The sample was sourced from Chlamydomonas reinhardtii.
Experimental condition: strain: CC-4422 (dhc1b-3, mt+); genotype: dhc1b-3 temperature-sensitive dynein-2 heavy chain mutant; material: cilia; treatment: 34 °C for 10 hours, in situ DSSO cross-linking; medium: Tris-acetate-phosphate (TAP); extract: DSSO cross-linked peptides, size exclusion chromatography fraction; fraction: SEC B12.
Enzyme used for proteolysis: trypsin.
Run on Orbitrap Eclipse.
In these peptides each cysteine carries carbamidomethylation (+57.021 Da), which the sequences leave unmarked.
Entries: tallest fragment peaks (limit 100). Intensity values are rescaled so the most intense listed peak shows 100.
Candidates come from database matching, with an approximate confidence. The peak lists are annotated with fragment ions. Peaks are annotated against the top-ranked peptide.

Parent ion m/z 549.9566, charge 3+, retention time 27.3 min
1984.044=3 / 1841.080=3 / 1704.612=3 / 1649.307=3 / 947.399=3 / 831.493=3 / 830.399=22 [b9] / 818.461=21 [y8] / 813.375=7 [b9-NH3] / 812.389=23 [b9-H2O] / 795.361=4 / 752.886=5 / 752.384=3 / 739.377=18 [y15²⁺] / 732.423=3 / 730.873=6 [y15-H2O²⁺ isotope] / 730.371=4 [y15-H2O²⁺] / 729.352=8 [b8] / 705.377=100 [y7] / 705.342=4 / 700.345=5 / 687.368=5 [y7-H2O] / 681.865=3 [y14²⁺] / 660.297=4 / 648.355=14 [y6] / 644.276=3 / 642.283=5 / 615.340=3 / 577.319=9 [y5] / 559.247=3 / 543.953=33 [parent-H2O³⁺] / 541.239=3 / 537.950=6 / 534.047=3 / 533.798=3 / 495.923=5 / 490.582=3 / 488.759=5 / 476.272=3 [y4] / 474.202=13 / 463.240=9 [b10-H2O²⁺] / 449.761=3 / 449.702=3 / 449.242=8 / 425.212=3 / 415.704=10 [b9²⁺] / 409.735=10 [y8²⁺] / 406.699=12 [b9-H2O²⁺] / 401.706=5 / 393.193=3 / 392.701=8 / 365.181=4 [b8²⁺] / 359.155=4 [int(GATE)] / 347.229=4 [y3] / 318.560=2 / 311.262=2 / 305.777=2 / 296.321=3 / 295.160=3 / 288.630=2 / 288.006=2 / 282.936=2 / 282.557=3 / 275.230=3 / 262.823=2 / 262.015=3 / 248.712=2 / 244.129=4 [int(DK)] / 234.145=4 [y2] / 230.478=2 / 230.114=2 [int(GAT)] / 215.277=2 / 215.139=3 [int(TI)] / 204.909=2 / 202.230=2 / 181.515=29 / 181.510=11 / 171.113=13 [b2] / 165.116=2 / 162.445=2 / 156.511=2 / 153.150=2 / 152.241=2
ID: AVDKSGNGTIGATELSK
Confidence: 99%
Not ruled out: nothing close
PTMs: none
Precursor error: +0.3 ppm
Explained intensity: 61%
Bond coverage: 10 of 16
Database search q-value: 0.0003
Observed mass: 1646.848 Da